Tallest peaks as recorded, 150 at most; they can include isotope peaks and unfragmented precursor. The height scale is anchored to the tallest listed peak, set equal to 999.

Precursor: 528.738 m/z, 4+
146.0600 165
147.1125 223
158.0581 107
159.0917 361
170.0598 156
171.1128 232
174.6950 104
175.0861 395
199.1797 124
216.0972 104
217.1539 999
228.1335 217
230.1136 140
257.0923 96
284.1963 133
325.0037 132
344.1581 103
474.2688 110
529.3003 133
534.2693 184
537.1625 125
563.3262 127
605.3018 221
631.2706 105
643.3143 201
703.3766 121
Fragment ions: 147.1125 y1, 171.1128 b2, 284.1963 b3
Candidate: VALGNYSADFEHNDAMTEK (60%)

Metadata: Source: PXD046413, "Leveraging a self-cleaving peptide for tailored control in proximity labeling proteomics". Sample: Homo sapiens. Proteins were proteolysed with trypsin. Measurements were performed with Q Exactive HF as the instrument. The peak lists were processed by MaxQuant, which moves fragments of known charge to their 1+ m/z.